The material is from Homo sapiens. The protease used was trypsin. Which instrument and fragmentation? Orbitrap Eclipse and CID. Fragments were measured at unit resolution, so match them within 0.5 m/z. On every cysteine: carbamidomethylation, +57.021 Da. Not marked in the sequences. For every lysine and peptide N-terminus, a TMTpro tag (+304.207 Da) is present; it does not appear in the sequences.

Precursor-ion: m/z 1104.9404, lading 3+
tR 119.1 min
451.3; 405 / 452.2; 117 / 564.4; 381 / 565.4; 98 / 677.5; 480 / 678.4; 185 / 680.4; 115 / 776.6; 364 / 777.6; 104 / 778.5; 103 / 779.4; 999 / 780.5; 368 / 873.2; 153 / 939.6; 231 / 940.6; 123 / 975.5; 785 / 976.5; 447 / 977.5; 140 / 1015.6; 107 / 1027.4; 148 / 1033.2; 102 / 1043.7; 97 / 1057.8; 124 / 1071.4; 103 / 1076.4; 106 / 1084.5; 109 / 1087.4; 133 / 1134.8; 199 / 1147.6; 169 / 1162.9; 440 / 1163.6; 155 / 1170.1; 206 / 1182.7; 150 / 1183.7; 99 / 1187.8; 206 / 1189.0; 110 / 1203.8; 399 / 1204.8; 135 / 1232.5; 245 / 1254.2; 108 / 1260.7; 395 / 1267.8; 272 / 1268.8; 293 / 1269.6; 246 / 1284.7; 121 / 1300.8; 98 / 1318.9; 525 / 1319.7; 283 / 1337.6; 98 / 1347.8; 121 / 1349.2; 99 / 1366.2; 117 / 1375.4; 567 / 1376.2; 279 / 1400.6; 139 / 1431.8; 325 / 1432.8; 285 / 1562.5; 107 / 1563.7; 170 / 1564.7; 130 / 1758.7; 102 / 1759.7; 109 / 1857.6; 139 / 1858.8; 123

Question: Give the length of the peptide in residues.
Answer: It contains 24 residues.

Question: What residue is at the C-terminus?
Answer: That is lysine (K).

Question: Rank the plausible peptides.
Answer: FDLVPVPTNLYGDFFTGDAYVILK
Est. probability: 0.99
Close rivals: none found

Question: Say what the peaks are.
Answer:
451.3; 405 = y1+ / 452.2; 117 = n/a / 564.4; 381 = y2+ / 565.4; 98 = y2+ M+1 / 677.5; 480 = y3+ / 678.4; 185 = y3+ M+1 / 680.4; 115 = b3+ / 776.6; 364 = y4+ / 777.6; 104 = y4+ M+1 / 778.5; 103 = n/a / 779.4; 999 = b4+ / 780.5; 368 = b4+ M+1 / 873.2; 153 = n/a / 939.6; 231 = y5+ / 940.6; 123 = y5+ M+1 / 975.5; 785 = b6+ / 976.5; 447 = b6+ M+1 / 977.5; 140 = n/a / 1015.6; 107 = b15++ / 1027.4; 148 = n/a / 1033.2; 102 = n/a / 1043.7; 97 = n/a / 1057.8; 124 = n/a / 1071.4; 103 = n/a / 1076.4; 106 = n/a / 1084.5; 109 = n/a / 1087.4; 133 = n/a / 1134.8; 199 = n/a / 1147.6; 169 = n/a / 1162.9; 440 = n/a / 1163.6; 155 = n/a / 1170.1; 206 = n/a / 1182.7; 150 = y8+ / 1183.7; 99 = y8+ M+1 / 1187.8; 206 = b19++ / 1189.0; 110 = n/a / 1203.8; 399 = n/a / 1204.8; 135 = n/a / 1232.5; 245 = n/a / 1254.2; 108 = n/a / 1260.7; 395 = n/a / 1267.8; 272 = y20++ / 1268.8; 293 = n/a / 1269.6; 246 = n/a / 1284.7; 121 = n/a / 1300.8; 98 = n/a / 1318.9; 525 = b21++ / 1319.7; 283 = n/a / 1337.6; 98 = n/a / 1347.8; 121 = n/a / 1349.2; 99 = n/a / 1366.2; 117 = b22-H2O++ / 1375.4; 567 = b22++ / 1376.2; 279 = n/a / 1400.6; 139 = n/a / 1431.8; 325 = n/a / 1432.8; 285 = n/a / 1562.5; 107 = n/a / 1563.7; 170 = n/a / 1564.7; 130 = n/a / 1758.7; 102 = n/a / 1759.7; 109 = n/a / 1857.6; 139 = n/a / 1858.8; 123 = n/a

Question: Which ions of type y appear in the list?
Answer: y1, y2, y3, y4, y5, y8 and y20.

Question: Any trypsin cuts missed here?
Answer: There are none.